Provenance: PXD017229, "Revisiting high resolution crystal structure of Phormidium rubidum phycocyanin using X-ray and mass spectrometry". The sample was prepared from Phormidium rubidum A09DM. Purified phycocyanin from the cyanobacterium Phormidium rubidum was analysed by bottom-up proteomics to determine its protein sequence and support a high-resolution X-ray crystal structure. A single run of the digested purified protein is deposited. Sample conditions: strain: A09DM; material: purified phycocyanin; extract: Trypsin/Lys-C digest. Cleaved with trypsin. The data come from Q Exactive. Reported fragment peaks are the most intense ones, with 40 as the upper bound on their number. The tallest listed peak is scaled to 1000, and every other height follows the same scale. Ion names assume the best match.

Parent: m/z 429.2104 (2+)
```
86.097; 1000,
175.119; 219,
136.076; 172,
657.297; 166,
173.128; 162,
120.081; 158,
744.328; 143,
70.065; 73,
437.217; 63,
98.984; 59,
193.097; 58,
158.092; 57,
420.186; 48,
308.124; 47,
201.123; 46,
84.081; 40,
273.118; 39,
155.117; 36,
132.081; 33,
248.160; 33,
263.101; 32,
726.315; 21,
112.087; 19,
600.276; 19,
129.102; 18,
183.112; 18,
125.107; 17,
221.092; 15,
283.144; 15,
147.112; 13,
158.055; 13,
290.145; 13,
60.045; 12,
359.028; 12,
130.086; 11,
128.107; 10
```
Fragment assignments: 175.119 = y1 +R, 290.145 = y2 +D, 437.217 = y3 +F, 600.276 = y4 +Y, 657.297 = y5 +G, 744.328 = y6 +S, 201.123 = b2 +IS, 158.092 = y1-NH3, 273.118 = y2-NH3, 420.186 = y3-NH3, 726.315 = y6-H2O, 183.112 = b2-H2O, 173.128 = a2, 193.097 = internal GY-CO, 221.092 = internal GY, 263.101 = internal FD, 308.124 = internal SGY, 60.045 = imm(S), 86.097 = imm(L/I), 112.087 = imm(R-NH3), 120.081 = imm(F), 136.076 = imm(Y)
Proposed peptide: ISGYFDR - tentative; else IGSYFDR - speculative
Neutral mass: 856.406 Da